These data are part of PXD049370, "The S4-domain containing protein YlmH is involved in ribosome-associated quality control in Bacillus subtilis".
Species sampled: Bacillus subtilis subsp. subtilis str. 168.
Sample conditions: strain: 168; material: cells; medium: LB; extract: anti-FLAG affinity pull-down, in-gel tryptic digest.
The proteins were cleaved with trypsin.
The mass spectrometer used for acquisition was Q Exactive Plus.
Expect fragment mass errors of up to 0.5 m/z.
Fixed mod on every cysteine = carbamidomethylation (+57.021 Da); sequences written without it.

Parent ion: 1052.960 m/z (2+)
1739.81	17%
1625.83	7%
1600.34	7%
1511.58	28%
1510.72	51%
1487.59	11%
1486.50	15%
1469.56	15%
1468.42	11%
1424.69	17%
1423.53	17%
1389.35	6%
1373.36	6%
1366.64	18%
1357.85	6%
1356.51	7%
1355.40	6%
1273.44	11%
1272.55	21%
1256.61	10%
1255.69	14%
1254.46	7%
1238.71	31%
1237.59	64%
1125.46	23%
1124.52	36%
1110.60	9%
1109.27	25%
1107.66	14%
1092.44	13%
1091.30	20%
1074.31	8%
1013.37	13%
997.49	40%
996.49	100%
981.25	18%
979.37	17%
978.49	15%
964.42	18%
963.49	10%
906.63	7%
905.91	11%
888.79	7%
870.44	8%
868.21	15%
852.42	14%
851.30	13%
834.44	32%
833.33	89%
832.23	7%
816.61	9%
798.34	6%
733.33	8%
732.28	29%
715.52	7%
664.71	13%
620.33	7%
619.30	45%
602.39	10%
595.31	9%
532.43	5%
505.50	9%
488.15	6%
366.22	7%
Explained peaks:
| m/z | ion |
|---|---|
| 366.22 | b3 |
| 488.15 | y4-NH3 |
| 595.31 | b5 |
| 619.30 | y5 |
| 620.33 | y5 iso1 |
| 732.28 | y6 |
| 733.33 | y6 iso1 |
| 833.33 | y7 |
| 834.44 | y7 iso1 |
| 851.30 | b8-NH3 |
| 868.21 | b8 |
| 870.44 | y15(2+) |
| 905.91 | y16(2+) |
| 963.49 | b9-H2O |
| 964.42 | b9-NH3 |
| 978.49 | y8-H2O or y17-H2O(2+) |
| 979.37 | y8-NH3 |
| 981.25 | b9 |
| 996.49 | y8 |
| 997.49 | y8 iso1 |
| 1091.30 | b10-H2O |
| 1109.27 | b10 |
| 1124.52 | y9 |
| 1125.46 | y9 iso1 |
| 1237.59 | y10 |
| 1238.71 | y10 iso1 |
| 1254.46 | b11-H2O |
| 1272.55 | b11 |
| 1273.44 | b11 iso1 |
| 1355.40 | b12-H2O |
| 1356.51 | b12-NH3 |
| 1366.64 | y11 |
| 1373.36 | b12 |
| 1423.53 | y12 |
| 1424.69 | y12 iso1 |
| 1469.56 | b13-NH3 |
| 1486.50 | b13 |
| 1487.59 | b13 iso1 |
| 1510.72 | y13 |
| 1511.58 | y13 iso1 |
| 1625.83 | y14 |
| 1739.81 | y15 |
Possible sequences: {"MYANDSGELQYTLNNEDK": 0.99}
Modifications: none | Elemental formula: C88H133N23O35S | Calculated monoisotopic mass: 2103.9055 Da | Source protein: Methyl-accepting chemotaxis protein McpB (mcpB, P39215) | Species: Bacillus subtilis | Stretches of unproven order: M1-Y2, N14-K18